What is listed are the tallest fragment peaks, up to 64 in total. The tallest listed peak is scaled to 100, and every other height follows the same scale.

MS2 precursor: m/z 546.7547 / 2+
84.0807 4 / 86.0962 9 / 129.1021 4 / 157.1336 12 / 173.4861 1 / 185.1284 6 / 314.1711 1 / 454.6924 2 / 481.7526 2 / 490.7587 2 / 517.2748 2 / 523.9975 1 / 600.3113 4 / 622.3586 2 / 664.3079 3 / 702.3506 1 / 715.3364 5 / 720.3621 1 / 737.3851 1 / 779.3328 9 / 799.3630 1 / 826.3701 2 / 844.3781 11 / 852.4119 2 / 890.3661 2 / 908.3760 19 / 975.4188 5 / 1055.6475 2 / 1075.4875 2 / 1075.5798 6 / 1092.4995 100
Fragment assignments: 517.2748 (y4); 664.3079 (y5 +M(+15.99)); 779.3328 (y6 +D); 908.3760 (y7 +E); 454.6924 (y7++); 185.1284 (b2 +AL); 314.1711 (b3 +E); 975.4188 (b8); 600.3113 (y5-CH4SO); 715.3364 (y6-CH4SO); 844.3781 (y7-CH4SO); 890.3661 (y7-H2O); 157.1336 (a2); 1092.4995 (prec); 86.0962 (Imm-L/I)
Putative IDs:
* ALEDM(+15.99)NREV, secure, 99%
Chemical formula: C43H73N13O18S
From protein: Zinc finger protein ZPR1 (ZPR1, O75312)
Stretches of unproven order: A1-L2, N6-E8

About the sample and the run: Derived from Homo sapiens. Recorded for this sample: run type: fraction series; strain: SK-N-MC expressing HLA-A*02:01; material: cells; health: Ewing sarcoma; treatment: untreated; extract: HLA class I peptides (bb7.2 immunoprecipitation); fraction: 4. Take into account that no protease digestion was applied to these peptides. Note that the instrument was Orbitrap Fusion.